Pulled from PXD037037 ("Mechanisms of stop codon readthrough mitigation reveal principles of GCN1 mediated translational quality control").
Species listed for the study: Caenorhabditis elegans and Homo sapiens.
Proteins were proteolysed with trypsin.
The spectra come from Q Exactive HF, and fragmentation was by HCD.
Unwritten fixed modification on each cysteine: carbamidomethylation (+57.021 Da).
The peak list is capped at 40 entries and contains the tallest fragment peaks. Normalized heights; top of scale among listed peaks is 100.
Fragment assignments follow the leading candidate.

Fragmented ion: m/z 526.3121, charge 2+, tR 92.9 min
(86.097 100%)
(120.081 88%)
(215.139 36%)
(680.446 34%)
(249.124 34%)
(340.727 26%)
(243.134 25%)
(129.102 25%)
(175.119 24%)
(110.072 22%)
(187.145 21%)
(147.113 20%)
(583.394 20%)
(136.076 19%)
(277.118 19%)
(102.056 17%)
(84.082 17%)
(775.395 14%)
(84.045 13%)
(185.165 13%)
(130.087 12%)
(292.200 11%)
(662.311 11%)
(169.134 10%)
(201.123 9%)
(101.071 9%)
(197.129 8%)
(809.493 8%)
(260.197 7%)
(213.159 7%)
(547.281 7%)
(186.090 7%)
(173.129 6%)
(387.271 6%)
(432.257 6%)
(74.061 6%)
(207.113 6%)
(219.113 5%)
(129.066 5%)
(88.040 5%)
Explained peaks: y1 +R (175.119); y3 +LV (387.271); y5 +PV (583.394); y5^2 (292.200); y6 +P (680.446); y6^2 (340.727); y7 +E (809.493); b2 +LE (243.134); a2 (215.139); imm. E-H2O (84.045); imm. L/I (86.097); imm. E (102.056)
Match: LEEPPVLVR (confident, 99%)
Bond coverage: 5 of 8 | Species: Caenorhabditis elegans | Observed mass: 1050.610 Da
Probable co-eluting peptide: FEIDDLSGR/2 at m/z 526.26, with b2 (277.118); y4 (432.257); y5 (547.281); y6 (662.311); y7 (775.395)